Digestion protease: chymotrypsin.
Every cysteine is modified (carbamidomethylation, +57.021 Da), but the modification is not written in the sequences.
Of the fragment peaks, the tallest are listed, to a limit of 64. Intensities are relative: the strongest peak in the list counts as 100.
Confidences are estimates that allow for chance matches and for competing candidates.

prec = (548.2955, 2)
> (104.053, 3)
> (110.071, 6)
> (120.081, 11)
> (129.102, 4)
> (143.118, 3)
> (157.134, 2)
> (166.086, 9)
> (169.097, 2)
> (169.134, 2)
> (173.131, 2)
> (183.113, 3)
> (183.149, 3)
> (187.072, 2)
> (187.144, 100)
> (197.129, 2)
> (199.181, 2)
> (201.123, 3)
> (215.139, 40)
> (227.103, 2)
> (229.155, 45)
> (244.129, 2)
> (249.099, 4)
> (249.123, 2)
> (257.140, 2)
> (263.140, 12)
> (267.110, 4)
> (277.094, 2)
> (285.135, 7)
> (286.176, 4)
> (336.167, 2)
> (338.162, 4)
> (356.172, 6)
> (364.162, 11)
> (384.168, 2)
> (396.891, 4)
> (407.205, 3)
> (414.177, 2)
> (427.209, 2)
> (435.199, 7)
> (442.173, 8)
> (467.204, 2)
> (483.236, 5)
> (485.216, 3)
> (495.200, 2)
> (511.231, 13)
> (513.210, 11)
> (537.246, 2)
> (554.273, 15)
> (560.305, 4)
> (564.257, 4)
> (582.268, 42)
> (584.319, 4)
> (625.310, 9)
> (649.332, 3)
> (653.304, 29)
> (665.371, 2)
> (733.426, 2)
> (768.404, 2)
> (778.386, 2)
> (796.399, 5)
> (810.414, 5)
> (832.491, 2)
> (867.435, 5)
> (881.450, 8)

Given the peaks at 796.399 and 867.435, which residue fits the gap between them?
A difference of 71.036 is observed; it matches alanine (A), residue mass 71.037.

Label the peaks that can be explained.
y_2 +PL = 229.16, y_5 +HFA = 584.32, y_7 +PE = 810.41, y_8 +A = 881.45, b_2 +TL = 215.14, b_3 +A = 286.18, b_6 +PEH = 649.33, b_7 +F = 796.40, b_8 +A = 867.44, b_2-18 = 197.13, b_7-18 = 778.39, a_2 = 187.14, a_7 = 768.40, AP internal = 169.10, PE internal = 227.10, EH-18 internal = 249.10, HF-28 internal = 257.14, EH internal = 267.11, HF internal = 285.14, HFA internal = 356.17, PEH internal = 364.16, EHF internal = 414.18, APEH internal = 435.20, EHFA internal = 485.22, PEHF internal = 511.23, PEHFA internal = 582.27, immonium H = 110.07, immonium F = 120.08

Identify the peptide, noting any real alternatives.
TLAPEHFAPL
Certainty: firm

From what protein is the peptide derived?
Hydroxysteroid dehydrogenase-like protein 2 (dhs-6, Q09979), residues 369 to 378.